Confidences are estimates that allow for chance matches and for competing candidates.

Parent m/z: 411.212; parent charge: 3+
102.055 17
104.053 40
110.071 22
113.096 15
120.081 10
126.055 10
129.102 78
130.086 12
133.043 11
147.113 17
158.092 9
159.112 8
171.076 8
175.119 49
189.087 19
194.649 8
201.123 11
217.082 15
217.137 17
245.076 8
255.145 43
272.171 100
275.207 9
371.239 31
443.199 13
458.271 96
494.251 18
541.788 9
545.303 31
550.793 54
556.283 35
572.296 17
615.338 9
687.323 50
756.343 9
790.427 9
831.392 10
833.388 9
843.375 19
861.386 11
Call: MLRGNDSSVPR 99%
Chemical formula: C49H86N18O17S
Monoisotopic mass: 1230.6139 Da
Explained intensity: 66%
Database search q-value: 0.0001
Taxon: Homo sapiens
Measured neutral mass: 1230.614 Da
Order not fixed by the main ion series: G4-N5
Assignments: 104.05 imm. M; 158.09 y1-NH3; 175.12 y1; 217.14 a2; 255.15 y2-NH3; 272.17 y2; 371.24 y3; 443.20 RGND internal; 458.27 y4; 494.25 y9²⁺; 541.79 y10-H2O²⁺; 545.30 y5; 550.79 y10²⁺; 572.30 b5; 687.32 b6; 756.34 b7-H2O; 831.39 y8; 833.39 a8; 843.38 b8-H2O; 861.39 b8

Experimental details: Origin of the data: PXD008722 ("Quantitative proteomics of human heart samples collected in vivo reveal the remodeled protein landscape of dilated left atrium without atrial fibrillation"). Species: Homo sapiens. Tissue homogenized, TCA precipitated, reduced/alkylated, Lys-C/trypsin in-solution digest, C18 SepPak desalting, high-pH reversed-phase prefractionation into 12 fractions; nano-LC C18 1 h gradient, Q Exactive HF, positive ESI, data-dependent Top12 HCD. Conditions of this sample: material: right atrium biopsy; clinical group: mitral valve regurgitation; fraction: 4. The digest was prepared with trypsin. Fragmentation mode: HCD.